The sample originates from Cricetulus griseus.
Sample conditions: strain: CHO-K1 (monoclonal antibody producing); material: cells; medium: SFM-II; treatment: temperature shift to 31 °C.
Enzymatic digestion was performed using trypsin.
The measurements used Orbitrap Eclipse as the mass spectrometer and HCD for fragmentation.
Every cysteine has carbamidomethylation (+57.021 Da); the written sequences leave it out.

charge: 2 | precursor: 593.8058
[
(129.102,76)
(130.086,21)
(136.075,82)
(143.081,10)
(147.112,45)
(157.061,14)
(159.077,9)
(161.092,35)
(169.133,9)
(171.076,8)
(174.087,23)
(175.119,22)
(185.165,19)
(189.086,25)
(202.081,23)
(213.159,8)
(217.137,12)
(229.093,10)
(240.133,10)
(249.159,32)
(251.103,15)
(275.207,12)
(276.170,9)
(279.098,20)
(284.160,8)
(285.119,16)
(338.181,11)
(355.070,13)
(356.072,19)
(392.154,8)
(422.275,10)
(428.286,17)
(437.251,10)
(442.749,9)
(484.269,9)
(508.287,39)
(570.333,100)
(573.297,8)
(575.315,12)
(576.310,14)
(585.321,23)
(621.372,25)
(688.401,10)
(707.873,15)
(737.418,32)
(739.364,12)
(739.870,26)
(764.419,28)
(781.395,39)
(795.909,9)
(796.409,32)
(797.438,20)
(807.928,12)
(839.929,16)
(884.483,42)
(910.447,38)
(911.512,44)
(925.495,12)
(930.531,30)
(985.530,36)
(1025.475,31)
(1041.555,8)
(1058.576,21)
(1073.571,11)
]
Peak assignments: y1-H2O at 129.102, y1 at 147.112, y7 at 884.483, y8 at 985.530, y6 at 737.418, b2 at 202.081, a2 at 174.087, y1-NH3 at 130.086, b3-H2O at 285.119, y2 at 275.207, y3 at 422.275, y7 2+ at 442.749, y8-H2O 2+ at 484.269
Proposed sequence: NSTFSDIFKK
Certainty: near certain
PTMs: none | Calculated monoisotopic mass: 1185.6030 Da | Precursor mass error: -5.0 ppm | Share of listed intensity explained: 25% | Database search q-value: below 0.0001 | Precursor neutral mass: 1185.597 Da
Probably mixed in: YDECLAVYR, charge 2, m/z 594.77; its peaks: y1 at 175.119, b2 at 279.098, y2 at 338.181, y3 at 437.251, y4 at 508.287, y5 at 621.372, y6 at 781.395, y7 at 910.447, y8 at 1025.475